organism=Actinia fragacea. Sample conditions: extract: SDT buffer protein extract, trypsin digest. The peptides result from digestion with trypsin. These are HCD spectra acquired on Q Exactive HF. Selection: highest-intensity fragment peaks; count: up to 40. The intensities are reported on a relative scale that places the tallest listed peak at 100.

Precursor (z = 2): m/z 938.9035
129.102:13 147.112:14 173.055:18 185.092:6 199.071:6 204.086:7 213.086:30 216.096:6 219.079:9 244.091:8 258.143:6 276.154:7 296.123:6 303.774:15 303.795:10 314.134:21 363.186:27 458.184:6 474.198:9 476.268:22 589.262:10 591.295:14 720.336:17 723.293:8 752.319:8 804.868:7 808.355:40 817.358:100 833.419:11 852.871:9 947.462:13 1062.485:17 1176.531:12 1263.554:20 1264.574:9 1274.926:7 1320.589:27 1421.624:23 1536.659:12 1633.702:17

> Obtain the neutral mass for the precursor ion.
The m/z less the proton mass (1.00728), all multiplied by 2, is 1875.792 Da.

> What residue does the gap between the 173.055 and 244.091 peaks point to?
Here the gap is 71.036, a match for alanine (A) with its residue mass of 71.037.

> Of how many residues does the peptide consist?
18 residues long.

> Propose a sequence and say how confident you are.
DGAPDTGSNDNIEDLSEK, 99%

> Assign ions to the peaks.
129.102 [y1-H2O], 147.112 [y1], 173.055 [b2], 185.092 [int. PD-CO], 213.086 [int. PD], 216.096 [a3], 244.091 [b3], 258.143 [y2-H2O], 276.154 [y2], 296.123 [int. PDT-H2O], 314.134 [int. PDT], 363.186 [y3], 458.184 [int. PDTGS], 476.268 [y4], 591.295 [y5], 720.336 [y6], 808.355 [y15-H2O^2], 817.358 [y15^2], 833.419 [y7], 852.871 [y16^2], 947.462 [y8], 1062.485 [y9], 1176.531 [y10], 1263.554 [y11], 1320.589 [y12], 1421.624 [y13], 1536.659 [y14], 1633.702 [y15]

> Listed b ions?
b2 and b3.

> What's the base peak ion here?
mz=817.358; ion=y15^2; description=the last 15 residues (PDTGSNDNIEDLSEK), charge 2+

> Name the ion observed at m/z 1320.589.
The annotation at m/z 1320.589 is y12, which stands for the last 12 residues (GSNDNIEDLSEK), charge 1+.

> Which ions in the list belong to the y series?
y1, y2, y3, y4, y5, y6, y7, y8, y9, y10, y11, y12, y13, y14, y15 and y16.